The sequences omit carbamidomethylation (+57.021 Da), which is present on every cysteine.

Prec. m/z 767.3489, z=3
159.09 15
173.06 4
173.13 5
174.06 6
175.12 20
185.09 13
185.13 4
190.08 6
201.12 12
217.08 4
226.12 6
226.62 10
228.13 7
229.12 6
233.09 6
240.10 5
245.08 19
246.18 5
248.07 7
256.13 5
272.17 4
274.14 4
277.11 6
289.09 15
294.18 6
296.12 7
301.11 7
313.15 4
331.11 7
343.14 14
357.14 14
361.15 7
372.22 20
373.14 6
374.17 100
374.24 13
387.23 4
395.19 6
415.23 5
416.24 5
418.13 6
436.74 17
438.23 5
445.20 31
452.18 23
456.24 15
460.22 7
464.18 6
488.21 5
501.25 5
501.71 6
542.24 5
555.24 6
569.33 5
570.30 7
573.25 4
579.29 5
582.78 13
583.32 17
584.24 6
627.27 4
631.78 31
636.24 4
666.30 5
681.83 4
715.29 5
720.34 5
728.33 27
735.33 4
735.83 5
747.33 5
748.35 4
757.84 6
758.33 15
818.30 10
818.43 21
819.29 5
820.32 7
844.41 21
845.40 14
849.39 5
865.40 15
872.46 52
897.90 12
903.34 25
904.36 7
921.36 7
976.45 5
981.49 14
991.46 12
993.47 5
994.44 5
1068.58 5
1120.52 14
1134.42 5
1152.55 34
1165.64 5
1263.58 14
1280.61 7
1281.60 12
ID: CSTPSTDATVQGNYEDTVQVK [0.99]
Modified residues: only the fixed ones
Calculated mass: 2299.0274 Da
From protein: Prostaglandin F2 receptor negative regulator (PTGFRN, Q9P2B2)
Position in protein: 119-139
Residues whose order the peaks leave open: C1-S2, T3-A8, G12-N13, E15-V18, V20-K21
Ions assigned: 1152.55 (y10) | 903.34 (b9-H2O) | 818.43 (y7) | 981.49 (y8) | 1263.58 (y11-NH3) | 374.24 (y3) | 248.07 (b2) | 820.32 (b8) | 921.36 (b9) | 1280.61 (y11) | 331.11 (b3-H2O) | 246.18 (y2) | 681.83 (y12-NH3^2+)

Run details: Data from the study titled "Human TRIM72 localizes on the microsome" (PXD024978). In terms of species, the sample is from Homo sapiens. Sample details: strain: HEK293T; material: TRIM72-bound microvesicle fraction (size exclusion chromatography); genotype: overexpression of 2xStrep-tagged human TRIM72; time: 48 h after transfection; extract: streptactin affinity purification and size exclusion fraction, FASP digest. Digestion of the proteins employed trypsin. For these measurements the instrument was Q Exactive and fragmentation was done by HCD.